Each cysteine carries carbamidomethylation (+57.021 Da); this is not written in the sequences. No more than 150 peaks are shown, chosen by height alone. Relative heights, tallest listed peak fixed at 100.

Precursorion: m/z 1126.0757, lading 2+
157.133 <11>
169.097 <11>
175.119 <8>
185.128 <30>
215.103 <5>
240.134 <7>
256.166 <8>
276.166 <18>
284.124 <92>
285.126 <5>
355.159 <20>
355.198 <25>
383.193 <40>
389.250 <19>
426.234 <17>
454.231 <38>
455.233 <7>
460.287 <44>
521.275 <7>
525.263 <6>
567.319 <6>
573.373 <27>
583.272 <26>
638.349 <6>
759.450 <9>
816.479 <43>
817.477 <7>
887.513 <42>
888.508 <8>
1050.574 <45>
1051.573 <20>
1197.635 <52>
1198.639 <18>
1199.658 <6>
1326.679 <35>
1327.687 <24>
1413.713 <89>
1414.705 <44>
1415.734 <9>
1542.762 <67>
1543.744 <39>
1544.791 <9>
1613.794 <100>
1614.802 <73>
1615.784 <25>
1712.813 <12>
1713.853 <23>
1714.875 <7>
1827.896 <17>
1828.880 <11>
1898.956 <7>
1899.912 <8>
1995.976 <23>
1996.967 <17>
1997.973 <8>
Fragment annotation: 157.133 -> a(2)+; 169.097 -> internal AP; 175.119 -> y(1)+; 185.128 -> b(2)+; 215.103 -> internal DV; 240.134 -> internal APA; 256.166 -> b(3)+; 276.166 -> y(2)+; 284.124 -> internal PAD; 285.126 -> internal PAD 13C; 355.159 -> internal APAD; 383.193 -> internal PADV; 389.250 -> y(3)+; 454.231 -> internal PADVA; 455.233 -> internal PADVA 13C; 460.287 -> y(4)+; 521.275 -> b(6)-H2O+; 573.373 -> y(5)+; 583.272 -> internal PADVAE; 638.349 -> b(7)+; 759.450 -> y(6)+; 816.479 -> y(7)+; 817.477 -> y(7)+ 13C; 887.513 -> y(8)+; 1050.574 -> y(9)+; 1051.573 -> y(9)+ 13C; 1197.635 -> y(10)+; 1198.639 -> y(10)+ 13C; 1326.679 -> y(11)+; 1327.687 -> y(11)+ 13C; 1413.713 -> y(12)+; 1414.705 -> y(12)+ 13C; 1542.762 -> y(13)+; 1613.794 -> y(14)+; 1614.802 -> y(14)+ 13C; 1827.896 -> y(16)+; 1995.976 -> y(18)+; 1996.967 -> y(18)+ 13C; 1997.973 -> y(18)+ 13C2
What it could be:
  ALAPADVAESEFYAGWIALTR	almost certain, 99%
Mods: none; Molecular formula: C104H155N25O31; Explained intensity: 84%; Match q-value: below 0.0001; Protein match: Soluble lytic murein transglycosylase SdpA (sdpA, A0A0H3C7P1); Neutral mass: 2250.137 Da

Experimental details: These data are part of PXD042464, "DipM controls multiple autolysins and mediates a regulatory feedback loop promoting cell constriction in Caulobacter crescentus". Species of origin: Caulobacter vibrioides. Recorded for this sample: strain: NA1000 derivative; material: cells; extract: anti-FLAG co-immunoprecipitation after formaldehyde crosslinking. Protease for the digest: trypsin. The instrument was Q Exactive Plus, and the fragmentation method was HCD.